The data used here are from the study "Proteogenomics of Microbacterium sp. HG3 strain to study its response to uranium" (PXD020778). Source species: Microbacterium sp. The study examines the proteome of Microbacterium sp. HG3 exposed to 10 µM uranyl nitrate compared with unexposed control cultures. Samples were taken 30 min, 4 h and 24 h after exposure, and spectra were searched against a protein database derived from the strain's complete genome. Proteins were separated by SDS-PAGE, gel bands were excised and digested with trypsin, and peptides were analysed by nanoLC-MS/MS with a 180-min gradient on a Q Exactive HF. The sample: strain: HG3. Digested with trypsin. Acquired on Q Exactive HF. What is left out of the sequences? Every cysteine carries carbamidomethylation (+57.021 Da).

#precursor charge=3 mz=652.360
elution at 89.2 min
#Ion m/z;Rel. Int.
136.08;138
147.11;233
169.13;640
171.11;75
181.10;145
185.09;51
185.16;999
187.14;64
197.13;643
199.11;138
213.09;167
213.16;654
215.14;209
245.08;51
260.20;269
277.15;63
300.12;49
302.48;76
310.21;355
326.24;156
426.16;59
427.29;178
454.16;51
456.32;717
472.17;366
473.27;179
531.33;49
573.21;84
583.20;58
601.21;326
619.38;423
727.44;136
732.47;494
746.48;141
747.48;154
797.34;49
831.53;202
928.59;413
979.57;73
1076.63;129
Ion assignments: 147.11 y1 +K, 260.20 y2 +L, 456.32 y4 +PV, 619.38 y5 +Y, 732.47 y6 +I, 831.53 y7 +V, 928.59 y8 +P, 213.16 b2 +VI, 326.24 b3 +L, 427.29 b4 +T, 185.16 a2, 169.13 internal-PV-CO, 171.11 internal-TP-CO, 181.10 internal-TP-H2O, 185.09 internal-PD-CO, 187.14 internal-LT-CO, 197.13 internal-PV, 199.11 internal-TP, 213.09 internal-PD, 215.14 internal-LT, 245.08 internal-DE, 277.15 internal-IY, 300.12 internal-PDS, 310.21 internal-PVI, 472.17 internal-PDSGD, 473.27 internal-PVIY, 601.21 internal-PDSGDE, 136.08 imm. Y
Proposed peptide: VILTPDSGDEPVIYPVLK
Probability correct: 0.99
Modified residues: none; Chemical formula: C91H147N19O28; Calculated mass: 1954.0663 Da; Explained intensity: 89%; Bonds covered: 10 of 17; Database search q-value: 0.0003; From protein: DNA-directed RNA polymerase subunit beta' (rpoC, A0AAJ5VCT3); Position in protein: 1049-1066; Observed mass: 1954.058 Da; Order not shown by the fragments: V1-I2, P5-E10, P15-V16